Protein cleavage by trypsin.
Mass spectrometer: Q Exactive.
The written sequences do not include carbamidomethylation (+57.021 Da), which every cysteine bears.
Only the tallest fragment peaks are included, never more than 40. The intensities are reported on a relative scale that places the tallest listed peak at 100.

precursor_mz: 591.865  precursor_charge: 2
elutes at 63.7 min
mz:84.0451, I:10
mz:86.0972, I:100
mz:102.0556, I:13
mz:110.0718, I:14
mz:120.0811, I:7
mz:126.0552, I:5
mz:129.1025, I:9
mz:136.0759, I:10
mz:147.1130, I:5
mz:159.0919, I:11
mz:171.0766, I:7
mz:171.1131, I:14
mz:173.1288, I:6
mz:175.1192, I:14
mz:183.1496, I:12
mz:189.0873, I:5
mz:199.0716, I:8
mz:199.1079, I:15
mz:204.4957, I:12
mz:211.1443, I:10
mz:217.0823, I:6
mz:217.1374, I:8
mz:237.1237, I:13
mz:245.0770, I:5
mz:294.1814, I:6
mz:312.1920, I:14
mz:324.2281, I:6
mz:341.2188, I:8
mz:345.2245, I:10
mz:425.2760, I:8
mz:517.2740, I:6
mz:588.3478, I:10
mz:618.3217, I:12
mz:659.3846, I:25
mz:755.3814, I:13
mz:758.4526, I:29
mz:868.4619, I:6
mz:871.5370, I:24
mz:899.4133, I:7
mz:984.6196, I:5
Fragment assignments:
mz,ion
175.1192,y1
588.3478,y6
659.3846,y7
758.4526,y8
871.5370,y9
984.6196,y10
199.1079,b2
312.1920,b3
425.2760,b4
294.1814,b3-H2O
171.1131,a2
183.1496,internal-PI-CO
211.1443,internal-PI
324.2281,internal-PIL
86.0972,imm L/I
Suggested sequence: TPILVATAVAAR, probability 0.99
Modifications: none; Molecular formula: C53H95N15O15; Matched intensity: 58%; Cleavages seen: 6 of 11; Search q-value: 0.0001; Order taken from the database: T1-P2, T7-A11